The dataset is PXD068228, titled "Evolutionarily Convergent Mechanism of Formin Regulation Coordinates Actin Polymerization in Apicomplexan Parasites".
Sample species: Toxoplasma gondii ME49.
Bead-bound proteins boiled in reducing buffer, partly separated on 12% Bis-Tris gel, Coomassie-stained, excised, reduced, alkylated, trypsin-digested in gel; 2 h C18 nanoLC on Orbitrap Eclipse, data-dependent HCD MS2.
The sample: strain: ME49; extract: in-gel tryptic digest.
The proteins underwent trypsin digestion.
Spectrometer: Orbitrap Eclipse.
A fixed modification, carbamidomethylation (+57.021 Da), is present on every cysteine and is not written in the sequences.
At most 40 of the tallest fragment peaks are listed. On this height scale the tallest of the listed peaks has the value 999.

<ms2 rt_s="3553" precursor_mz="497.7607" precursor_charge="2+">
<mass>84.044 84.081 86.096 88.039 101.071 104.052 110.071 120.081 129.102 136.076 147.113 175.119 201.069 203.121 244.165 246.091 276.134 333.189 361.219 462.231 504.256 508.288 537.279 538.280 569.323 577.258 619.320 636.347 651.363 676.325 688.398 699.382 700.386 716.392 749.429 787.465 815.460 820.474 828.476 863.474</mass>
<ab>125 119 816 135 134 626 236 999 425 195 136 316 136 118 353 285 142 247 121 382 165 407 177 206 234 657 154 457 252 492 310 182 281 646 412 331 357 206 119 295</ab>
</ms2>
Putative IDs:
1. MNLQFSVR (0.99)
Formula: C43H71N13O12S
Calculated monoisotopic mass: 993.5066 Da
Precursor error: +0.3 ppm
Bond coverage: 6 of 7
Protein match: Glycerol-3-phosphate-acyltransferase (TGRH88_072770, A0A7J6K375)
Observed mass: 993.507 Da
Peak labels: 84.04 = imm Q-NH3; 86.10 = imm L/I; 101.07 = imm Q; 104.05 = imm M; 120.08 = imm F; 175.12 = y1; 246.09 = b2; 361.22 = y3; 462.23 = int. QFSV; 508.29 = y4; 619.32 = y5-NH3; 636.35 = y5; 749.43 = y6; 863.47 = y7